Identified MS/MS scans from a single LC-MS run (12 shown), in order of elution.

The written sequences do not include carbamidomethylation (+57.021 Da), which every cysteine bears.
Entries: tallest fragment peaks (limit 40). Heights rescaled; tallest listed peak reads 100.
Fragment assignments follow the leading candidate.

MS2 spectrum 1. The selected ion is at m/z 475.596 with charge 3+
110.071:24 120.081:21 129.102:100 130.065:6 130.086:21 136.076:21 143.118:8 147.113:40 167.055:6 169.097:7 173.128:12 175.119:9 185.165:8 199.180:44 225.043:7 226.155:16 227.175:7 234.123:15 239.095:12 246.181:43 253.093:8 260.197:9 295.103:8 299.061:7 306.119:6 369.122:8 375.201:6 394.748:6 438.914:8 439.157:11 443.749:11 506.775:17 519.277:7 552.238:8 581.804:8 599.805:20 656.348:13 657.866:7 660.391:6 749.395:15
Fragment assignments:
  129.102 y1-18
  199.180 a2
  246.181 y2
  147.113 y1
  110.071 H immonium
  130.086 y1-17
  599.805 y11^2+
  506.775 y9^2+
  656.348 y12^2+
  439.157 int GEHD
  519.277 y5
  227.175 b2
Best match: LLGEHDIKASDVK
Confidence in the match: 99%
Alternatives: none
Formula: C62H105N17O21
Cleavages seen: 6 of 12
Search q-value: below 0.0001
Species: Aliivibrio salmonicida
Precursor neutral mass: 1423.766 Da
Stretches of unproven order: G3-E4, H5-K8, A9-D11

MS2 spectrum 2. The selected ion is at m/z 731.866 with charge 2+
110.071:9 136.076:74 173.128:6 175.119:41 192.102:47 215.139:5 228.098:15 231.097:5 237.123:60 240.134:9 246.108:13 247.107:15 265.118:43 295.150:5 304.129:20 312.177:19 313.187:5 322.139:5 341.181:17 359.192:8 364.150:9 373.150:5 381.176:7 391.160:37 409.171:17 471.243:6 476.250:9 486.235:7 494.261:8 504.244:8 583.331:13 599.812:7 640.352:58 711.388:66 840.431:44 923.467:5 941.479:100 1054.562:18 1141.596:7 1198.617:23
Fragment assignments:
  941.479 y9
  136.076 Y immonium
  711.388 y7
  237.123 a2
  640.352 y6
  840.431 y8
  265.118 b2
  175.119 y1
  391.160 b4-18
  1198.617 y12
  304.129 b3-18
  312.177 y2
  1054.562 y10
  409.171 b4
  247.107 b2-18
  228.098 int TGS-18
  246.108 int TGS
  583.331 y5
  110.071 H immonium
  359.192 int TGSI
  504.244 b5-18
  1141.596 y11
  381.176 a4
  599.812 y12^2+
  471.243 y9^2+
  231.097 int TE
  322.139 b3
  923.467 y9-18
  295.150 y2-17
  215.139 int IT
Best match: YTGSITEAGGTIHR
Confidence in the match: 99%
Alternatives: none
Formula: C62H99N19O22
Cleavages seen: 10 of 13
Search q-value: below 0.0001
Species: Aliivibrio salmonicida
Precursor neutral mass: 1461.717 Da
Stretches of unproven order: Y1-T2, G10-I12

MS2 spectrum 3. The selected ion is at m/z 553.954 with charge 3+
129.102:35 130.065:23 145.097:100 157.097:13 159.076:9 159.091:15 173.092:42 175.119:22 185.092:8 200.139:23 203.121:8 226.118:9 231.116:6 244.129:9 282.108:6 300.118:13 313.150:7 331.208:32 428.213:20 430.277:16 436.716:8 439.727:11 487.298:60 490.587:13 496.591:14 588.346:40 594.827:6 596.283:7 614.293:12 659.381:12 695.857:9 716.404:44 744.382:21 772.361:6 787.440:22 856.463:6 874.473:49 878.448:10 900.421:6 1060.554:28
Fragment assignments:
  145.097 a2
  487.298 y5
  874.473 y10
  716.404 y8
  173.092 b2
  588.346 y6
  129.102 int GV-28
  331.208 y3
  1060.554 y11
  787.440 y9
  175.119 y1
  744.382 y15^2+
  428.213 int PSDK
  430.277 y4
  159.091 W immonium
  496.591 y15^3+
  157.097 int GV
  300.118 int PSD
  614.293 int PSDKW
  659.381 y7
  159.076 int SA
  695.857 y14^2+
  244.129 int DK
  185.092 int PS
  282.108 int PSD-18
  856.463 y10-18
  594.827 y12^2+
Best match: TAPSDKWSAGATGVGVR
Confidence in the match: 99%
Alternatives: none
Formula: C71H114N22O24
Cleavages seen: 13 of 16
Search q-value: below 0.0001
Species: Aliivibrio salmonicida
Precursor neutral mass: 1658.840 Da
Stretches of unproven order: T1-A2, S4-D5, G15-V16

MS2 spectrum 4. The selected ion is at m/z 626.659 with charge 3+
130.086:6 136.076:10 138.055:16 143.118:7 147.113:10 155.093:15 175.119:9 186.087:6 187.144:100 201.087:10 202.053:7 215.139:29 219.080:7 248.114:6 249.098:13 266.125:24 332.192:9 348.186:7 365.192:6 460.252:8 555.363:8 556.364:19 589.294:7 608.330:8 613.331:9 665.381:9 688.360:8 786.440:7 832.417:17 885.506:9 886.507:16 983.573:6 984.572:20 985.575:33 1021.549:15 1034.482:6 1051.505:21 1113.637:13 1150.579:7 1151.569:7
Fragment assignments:
  187.144 a2
  215.139 b2
  1051.505 y9
  832.417 y15^2+
  147.113 y1
  201.087 int AE
  332.192 y3
  688.360 y6
  460.252 y4
  589.294 y5
  1150.579 y10
  1034.482 y9-17
  130.086 y1-17
  186.087 int GQ
Best match: TLAEGQKVSFEVEQGQK
Confidence in the match: 99%
Alternatives: none
Formula: C81H132N22O29
Cleavages seen: 8 of 16
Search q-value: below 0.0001
Species: Aliivibrio salmonicida
Precursor neutral mass: 1876.955 Da
Stretches of unproven order: T1-L2, A3-K7, S9-E11, G15-Q16

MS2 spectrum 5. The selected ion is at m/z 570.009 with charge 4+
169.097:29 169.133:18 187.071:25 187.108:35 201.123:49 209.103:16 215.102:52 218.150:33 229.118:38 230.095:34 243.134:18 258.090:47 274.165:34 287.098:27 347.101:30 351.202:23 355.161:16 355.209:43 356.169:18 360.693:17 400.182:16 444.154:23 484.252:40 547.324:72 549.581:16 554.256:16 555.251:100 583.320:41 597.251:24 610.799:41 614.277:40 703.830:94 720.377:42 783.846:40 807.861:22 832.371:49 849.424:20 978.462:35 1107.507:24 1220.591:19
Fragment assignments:
  555.251 y14^3+
  703.830 y12^2+
  215.102 b2
  201.123 y2-17
  832.371 y14^2+
  258.090 int PC
  355.209 y3
  720.377 y6
  610.799 y10^2+
  583.320 y5
  783.846 y13^2+
  484.252 y4
  614.277 b6
  229.118 int DL
  187.108 a2
  978.462 y8
  230.095 int PC-28
  218.150 y2
  347.101 int CGE
  287.098 int DGN
  187.071 int GE
  1107.507 y9
  597.251 b6-17
  444.154 int PCGE
  849.424 y7
  1220.591 y10
  243.134 int EL
  360.693 y6^2+
  554.256 y9^2+
  400.182 int LDGN
  209.103 int HA
Best match: VDLDGNPCGELEEEHVEHAK
Confidence in the match: 99%
Alternatives: none
Formula: C94H145N27O37S
Cleavages seen: 13 of 19
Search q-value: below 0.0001
Species: Aliivibrio salmonicida
Precursor neutral mass: 2276.007 Da
Stretches of unproven order: V1-D2, L3-N6, G9-E10, A19-K20

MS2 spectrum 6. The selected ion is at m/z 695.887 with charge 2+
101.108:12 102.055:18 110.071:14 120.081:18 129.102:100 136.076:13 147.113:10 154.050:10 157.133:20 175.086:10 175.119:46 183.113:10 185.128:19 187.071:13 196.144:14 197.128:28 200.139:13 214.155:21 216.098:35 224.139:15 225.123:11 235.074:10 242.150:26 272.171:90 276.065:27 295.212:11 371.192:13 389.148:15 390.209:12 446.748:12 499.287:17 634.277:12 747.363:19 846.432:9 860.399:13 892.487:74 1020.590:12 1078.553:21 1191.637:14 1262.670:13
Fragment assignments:
  892.487 y8
  175.119 y1
  1078.553 y10
  102.055 E immonium
  120.081 F immonium
  499.287 b5
  1191.637 y11
  1262.670 y12
  200.139 b2
  446.748 y8^2+
  101.108 a1
  295.212 b3-18
  183.113 b2-17
Best match: KALGEPSAFTTLR
Confidence in the match: 90%
Alternatives: none
Formula: C62H103N17O19
Cleavages seen: 5 of 12
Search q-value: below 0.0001
Species: Aliivibrio salmonicida
Precursor neutral mass: 1389.759 Da
Stretches of unproven order: G4-E5, P6-L12
Likely co-fragmented peptide: QLEATVIEDQSR [z=2] - b2 242.150, b3 371.192, y3 390.209, y5 634.277, y6 747.363, y7 846.432

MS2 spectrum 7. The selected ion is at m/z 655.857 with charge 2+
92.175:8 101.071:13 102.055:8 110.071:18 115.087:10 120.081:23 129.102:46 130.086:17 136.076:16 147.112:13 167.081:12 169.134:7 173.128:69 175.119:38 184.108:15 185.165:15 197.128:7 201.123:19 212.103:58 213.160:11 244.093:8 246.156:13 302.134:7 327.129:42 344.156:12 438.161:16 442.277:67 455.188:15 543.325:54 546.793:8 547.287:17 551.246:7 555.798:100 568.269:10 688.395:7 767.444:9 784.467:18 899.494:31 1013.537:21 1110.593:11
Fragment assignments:
  555.798 y10^2+
  173.128 a2
  442.277 y4
  212.103 int PN
  543.325 y5
  327.129 int PND
  175.119 y1
  899.494 y8
  1013.537 y9
  201.123 b2
  784.467 y7
  547.287 y10-17^2+
  455.188 int PNDQ
  184.108 int PN-28
  101.071 Q immonium
  246.156 y2
  1110.593 y10
  568.269 int PNDQL
  767.444 y7-17
  546.793 y10-18^2+
  244.093 int DQ
  169.134 int PV-28
  197.128 int PV
Best match: SLPNDQLTPVAR
Confidence in the match: 99%
Alternatives: none
Formula: C56H95N17O19
Cleavages seen: 8 of 11
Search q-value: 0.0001
Species: Aliivibrio salmonicida
Precursor neutral mass: 1309.699 Da
Stretches of unproven order: S1-L2, Q6-L7, P9-V10

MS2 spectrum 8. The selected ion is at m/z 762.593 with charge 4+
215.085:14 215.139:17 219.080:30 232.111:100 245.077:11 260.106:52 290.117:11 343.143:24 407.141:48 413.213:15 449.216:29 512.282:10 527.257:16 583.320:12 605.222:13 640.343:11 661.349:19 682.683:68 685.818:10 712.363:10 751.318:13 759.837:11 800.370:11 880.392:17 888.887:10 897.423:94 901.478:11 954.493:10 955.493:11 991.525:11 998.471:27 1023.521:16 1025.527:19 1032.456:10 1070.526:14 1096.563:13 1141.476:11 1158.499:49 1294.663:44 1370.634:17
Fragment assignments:
  232.111 a2
  897.423 y7
  260.106 b2
  1158.499 y9
  407.141 b3
  449.216 y7^2+
  998.471 y8
  343.143 b3-64
  880.392 y7-17
  527.257 y4
  413.213 y3
  751.318 int PCLNHE
  800.370 y6
  640.343 y5
  1141.476 y9-17
  245.077 int DE
  888.887 b16^2+
Best match: CVM[Oxidation]PDTRPGIAFDENGICTPCLNHEK
Confidence in the match: 90%
Alternatives: none
Formula: C126H199N37O43S4
Cleavages seen: 10 of 25
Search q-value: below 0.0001
Species: Aliivibrio salmonicida
Precursor neutral mass: 3046.343 Da
Stretches of unproven order: C1-V2, P4-G16, H24-K26

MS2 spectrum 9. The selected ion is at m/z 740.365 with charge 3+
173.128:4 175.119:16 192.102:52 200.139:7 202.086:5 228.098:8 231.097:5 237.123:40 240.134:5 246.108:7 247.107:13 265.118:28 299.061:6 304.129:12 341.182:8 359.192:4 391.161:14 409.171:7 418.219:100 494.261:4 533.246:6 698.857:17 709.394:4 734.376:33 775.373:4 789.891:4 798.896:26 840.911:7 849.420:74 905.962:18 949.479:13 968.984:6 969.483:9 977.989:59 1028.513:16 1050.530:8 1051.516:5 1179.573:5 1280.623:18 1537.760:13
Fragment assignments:
  418.219 y3
  849.420 y15^2+
  977.989 y18^2+
  237.123 a2
  734.376 y13^2+
  265.118 b2
  798.896 y14^2+
  905.962 y16^2+
  698.857 y12^2+
  175.119 y1
  1028.513 y19^2+
  391.161 b4-18
  247.107 b2-18
  949.479 y17^2+
  304.129 b3-18
  969.483 y18-17^2+
  1050.530 y8-18
  228.098 int TGS-18
  409.171 b4
  840.911 y15-17^2+
  246.108 int TGS
  968.984 y18-18^2+
  533.246 y4
  231.097 int TE
  775.373 y6
  789.891 y14-18^2+
  359.192 int TGSI
Best match: YTGSITEAGGTIHRLEDWGR
Confidence in the match: 99%
Alternatives: none
Formula: C96H147N29O32
Cleavages seen: 12 of 19
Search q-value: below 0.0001
Species: Aliivibrio salmonicida
Precursor neutral mass: 2218.073 Da
Stretches of unproven order: G9-R14, L15-E16, W18-G19

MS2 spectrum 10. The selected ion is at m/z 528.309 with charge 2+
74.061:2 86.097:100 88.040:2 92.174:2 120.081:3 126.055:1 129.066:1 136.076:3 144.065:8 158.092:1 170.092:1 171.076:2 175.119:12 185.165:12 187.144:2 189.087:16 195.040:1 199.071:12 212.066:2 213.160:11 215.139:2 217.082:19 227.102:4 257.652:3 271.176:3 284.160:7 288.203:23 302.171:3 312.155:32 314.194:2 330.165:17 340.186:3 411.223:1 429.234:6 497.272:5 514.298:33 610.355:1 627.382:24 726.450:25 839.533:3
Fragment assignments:
  86.097 L/I immonium
  514.298 y4
  312.155 b3-18
  726.450 y6
  627.382 y5
  288.203 y2
  217.082 b2
  330.165 b3
  189.087 a2
  185.165 int IV-28
  199.071 b2-18
  175.119 y1
  213.160 int IV
  429.234 b4
  497.272 y4-17
  227.102 int PE
  340.186 int LPE
  839.533 y7
  257.652 y4^2+
  271.176 y2-17
  302.171 a3
  187.144 int TI-28
  314.194 y5^2+
  215.139 int TI
  88.040 a1
  74.061 T immonium
  411.223 b4-18
  158.092 y1-17
  610.355 y5-17
Best match: DTIVLPEIR
Confidence in the match: 99%
Alternatives: none
Formula: C47H82N12O15
Cleavages seen: 6 of 8
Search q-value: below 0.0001
Species: Aliivibrio salmonicida
Precursor neutral mass: 1054.603 Da
Stretches of unproven order: D1-T2, P6-E7

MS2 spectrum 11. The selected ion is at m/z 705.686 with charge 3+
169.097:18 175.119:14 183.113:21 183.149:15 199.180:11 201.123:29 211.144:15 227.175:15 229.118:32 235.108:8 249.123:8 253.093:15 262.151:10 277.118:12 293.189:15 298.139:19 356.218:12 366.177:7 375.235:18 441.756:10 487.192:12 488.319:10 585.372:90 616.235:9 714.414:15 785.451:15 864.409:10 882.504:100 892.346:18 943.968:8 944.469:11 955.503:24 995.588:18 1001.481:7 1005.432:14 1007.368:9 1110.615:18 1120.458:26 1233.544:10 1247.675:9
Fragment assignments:
  882.504 y8
  585.372 y5
  229.118 b2
  201.123 a2
  1120.458 b9
  298.139 int PAE
  375.235 y3
  169.097 int PA
  995.588 y9
  1110.615 y10
  293.189 y5^2+
  785.451 y7
  227.175 int II
  253.093 int HD
  211.144 int IP
  183.149 int IP-28
  714.414 y6
  175.119 y1
  1005.432 b8
  277.118 int FE
  487.192 int SFHD
  199.180 int II-28
  944.469 y16^2+ M+1
  488.319 y4
  262.151 y2
  1233.544 b10
  441.756 y8^2+
  1247.675 y11
  943.968 y16^2+
  235.108 int SF
  249.123 int FE-28
  366.177 int HDI
  1001.481 y17^2+
Best match: LDFEESFHDIPAEPIISR
Confidence in the match: 99%
Alternatives: none
Formula: C96H143N23O31
Cleavages seen: 13 of 17
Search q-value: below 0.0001
Species: Aliivibrio salmonicida
Precursor neutral mass: 2114.036 Da
Stretches of unproven order: F3-F7

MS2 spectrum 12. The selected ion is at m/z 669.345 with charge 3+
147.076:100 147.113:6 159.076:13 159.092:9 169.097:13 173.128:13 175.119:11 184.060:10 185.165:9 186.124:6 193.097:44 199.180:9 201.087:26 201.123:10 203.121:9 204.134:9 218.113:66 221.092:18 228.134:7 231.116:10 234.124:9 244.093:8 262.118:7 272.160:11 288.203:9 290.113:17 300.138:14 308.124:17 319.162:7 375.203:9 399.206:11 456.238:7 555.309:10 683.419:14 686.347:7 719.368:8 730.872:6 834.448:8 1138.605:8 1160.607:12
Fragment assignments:
  147.076 y1
  218.113 y2
  193.097 a2
  201.087 y2-17
  221.092 b2
  308.124 b3
  290.113 b3-18
  300.138 int PAM
  169.097 int PA
  173.128 int SL-28
  1160.607 b10
  399.206 int PAMV
  201.123 int SL
  231.116 int MV
  203.121 int MV-28
  244.093 int NE
  228.134 int LN
  456.238 int RPAM
Best match: GYSLNEQVIRPAMVMVAQ
Confidence in the match: 90%
Alternatives: none
Formula: C87H144N24O26S2
Cleavages seen: 5 of 17
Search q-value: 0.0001
Species: Aliivibrio salmonicida
Precursor neutral mass: 2005.013 Da
Stretches of unproven order: G1-Y2, L4-R10, P11-V16

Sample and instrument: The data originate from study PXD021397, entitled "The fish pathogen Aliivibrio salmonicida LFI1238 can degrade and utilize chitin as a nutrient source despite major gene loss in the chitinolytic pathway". This one is from Aliivibrio salmonicida LFI1238. Cultures in minimal medium with 1% beta-chitin harvested at mid-exponential phase; supernatant, pellet and chitin-bound fractions; BugBuster lysis, TCA precipitation, short SDS-gel cleanup, in-gel trypsin digestion, C18 ZipTip; label-free LC-MS/MS on Q Exactive. The peptides result from digestion with trypsin. Note that the data were acquired on Q Exactive with HCD fragmentation.